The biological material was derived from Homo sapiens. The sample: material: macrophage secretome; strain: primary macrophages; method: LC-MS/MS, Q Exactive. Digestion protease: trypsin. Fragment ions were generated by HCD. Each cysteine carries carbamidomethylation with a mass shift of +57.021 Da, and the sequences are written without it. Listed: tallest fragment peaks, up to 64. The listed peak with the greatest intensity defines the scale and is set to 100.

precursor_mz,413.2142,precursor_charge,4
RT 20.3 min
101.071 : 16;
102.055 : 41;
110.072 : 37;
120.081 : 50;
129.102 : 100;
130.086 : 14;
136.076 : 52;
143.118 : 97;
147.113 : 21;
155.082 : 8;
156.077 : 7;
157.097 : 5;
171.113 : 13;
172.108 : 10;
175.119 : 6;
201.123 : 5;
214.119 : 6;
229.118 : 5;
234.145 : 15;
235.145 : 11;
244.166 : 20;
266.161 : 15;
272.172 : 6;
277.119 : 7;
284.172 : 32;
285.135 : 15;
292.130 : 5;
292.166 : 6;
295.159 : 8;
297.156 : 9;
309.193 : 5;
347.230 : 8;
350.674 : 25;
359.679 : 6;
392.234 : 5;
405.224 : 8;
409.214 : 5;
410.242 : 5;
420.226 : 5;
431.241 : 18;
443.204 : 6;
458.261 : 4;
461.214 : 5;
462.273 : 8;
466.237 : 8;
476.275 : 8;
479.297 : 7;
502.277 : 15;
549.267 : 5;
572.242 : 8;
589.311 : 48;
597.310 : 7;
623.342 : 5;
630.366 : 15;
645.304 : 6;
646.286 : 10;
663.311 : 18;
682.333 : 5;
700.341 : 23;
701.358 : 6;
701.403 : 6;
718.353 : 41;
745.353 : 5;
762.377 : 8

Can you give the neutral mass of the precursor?
1648.828 Da, found by subtracting 1.00728 from the m/z and multiplying the difference by 4.

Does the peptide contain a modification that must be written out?
The answer is no.

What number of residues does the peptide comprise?
It contains 15 residues.

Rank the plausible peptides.
GLKYQEGGVESAFHK - 0.99

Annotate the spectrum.
y1 = 147.113; y2 = 284.172; y3 = 431.241; y4 = 502.277; y5 = 589.311; y5²⁺ = 295.159; y6 = 718.353; y6²⁺ = 359.679; y7²⁺ = 409.214; y9²⁺ = 466.237; b2 = 171.113; b4 = 462.273; y1-H2O = 129.102; y1-NH3 = 130.086; y2-H2O = 266.161; y6-H2O = 700.341; y6-H2O²⁺ = 350.674; b6-H2O = 701.358; a2 = 143.118; int(GV) = 157.097; int(VE-CO) = 201.123; int(GGV) = 214.119; int(VE) = 229.118; int(FH) = 285.135; int(YQ) = 292.130; int(KY) = 292.166; int(KYQ) = 420.226; int(SAFH) = 443.204; int(KYQE) = 549.267; imm Q = 101.071; imm E = 102.055; imm H = 110.072; imm F = 120.081; imm Y = 136.076

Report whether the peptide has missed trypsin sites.
The missed-cleavage count is 1, with no cut after K3.